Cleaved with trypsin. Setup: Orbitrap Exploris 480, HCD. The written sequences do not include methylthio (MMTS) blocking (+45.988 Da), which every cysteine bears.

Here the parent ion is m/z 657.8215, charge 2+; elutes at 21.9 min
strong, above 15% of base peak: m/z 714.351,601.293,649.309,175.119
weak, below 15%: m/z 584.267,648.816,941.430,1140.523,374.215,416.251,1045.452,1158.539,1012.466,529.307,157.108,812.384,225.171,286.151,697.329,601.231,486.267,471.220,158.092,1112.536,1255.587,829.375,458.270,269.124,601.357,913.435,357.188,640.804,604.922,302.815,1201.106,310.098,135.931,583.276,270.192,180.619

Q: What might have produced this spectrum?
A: RLSEDPNEAQR
P(correct): 0.99

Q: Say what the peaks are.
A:
y6 714.351
b5 601.293
parent-NH3++ 649.309
y1 175.119
b5-NH3 584.267
parent-H2O++ 648.816
b8 941.430
b10 1140.523
y3 374.215
y9 1045.452
y10 1158.539
b9 1012.466
y1-H2O 157.108
b7 812.384
y2-NH3 286.151
y6-NH3 697.329
b4 486.267
b8++ 471.220
y1-NH3 158.092
a10 1112.536
y7 829.375
a4 458.270
a8 913.435
y3-NH3 357.188
b2 270.192

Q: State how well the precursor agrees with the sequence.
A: Theoretical m/z = 657.8235, thus error = -3.0 ppm.

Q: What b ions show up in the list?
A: b2, b4, b5, b7, b8, b9 and b10.

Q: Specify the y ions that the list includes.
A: y1, y3, y6, y7, y9 and y10.

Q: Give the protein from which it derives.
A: 1,3-beta-glucan synthase (Mp_4g17120, A0AAF6BAR3), residues 156 to 166; number of other genes with the same peptide: 1.